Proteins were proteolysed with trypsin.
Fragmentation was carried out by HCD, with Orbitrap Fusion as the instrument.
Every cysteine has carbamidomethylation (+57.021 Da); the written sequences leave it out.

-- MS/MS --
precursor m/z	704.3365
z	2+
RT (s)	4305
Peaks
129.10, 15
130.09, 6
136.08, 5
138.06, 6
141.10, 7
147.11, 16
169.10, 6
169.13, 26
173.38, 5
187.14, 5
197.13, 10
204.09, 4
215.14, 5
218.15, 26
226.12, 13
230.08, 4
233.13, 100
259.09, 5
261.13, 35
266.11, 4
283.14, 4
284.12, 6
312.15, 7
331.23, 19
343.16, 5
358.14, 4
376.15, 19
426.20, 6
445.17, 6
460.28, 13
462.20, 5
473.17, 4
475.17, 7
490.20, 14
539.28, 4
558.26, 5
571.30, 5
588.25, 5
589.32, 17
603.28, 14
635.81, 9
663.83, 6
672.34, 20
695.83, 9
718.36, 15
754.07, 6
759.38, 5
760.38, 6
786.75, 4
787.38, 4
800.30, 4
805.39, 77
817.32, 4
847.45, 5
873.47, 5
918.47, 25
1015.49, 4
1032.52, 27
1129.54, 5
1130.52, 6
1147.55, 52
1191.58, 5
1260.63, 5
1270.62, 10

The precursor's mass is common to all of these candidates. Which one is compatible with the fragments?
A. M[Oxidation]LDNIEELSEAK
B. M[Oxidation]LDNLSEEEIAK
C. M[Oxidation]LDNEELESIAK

Selected: B, M[Oxidation]LDNLSEEEIAK. The b and y ion matches total 11 for A, 15 for B and 10 for C.

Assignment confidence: very strong
Fragment matches:
- y1-18, 129.10
- y1-17, 130.09
- y1, 147.11
- b2-64, 197.13
- y2, 218.15
- internal DN, 230.08
- a2, 233.13
- internal EE, 259.09
- b2, 261.13
- b3-64, 312.15
- y3, 331.23
- internal LDN, 343.16
- b3-18, 358.14
- b3, 376.15
- b4-64, 426.20
- y4, 460.28
- a4, 462.20
- b4-17, 473.17
- internal SEEE, 475.17
- b4, 490.20
- b5-64, 539.28
- y5, 589.32
- b5, 603.28
- precursor-64(2+), 672.34
- precursor-17(2+), 695.83
- y6, 718.36
- y7-18, 787.38
- y7, 805.39
- y8, 918.47
- y9-17, 1015.49
- y9, 1032.52
- y10-18, 1129.54
- y10-17, 1130.52
- y10, 1147.55
- y11, 1260.63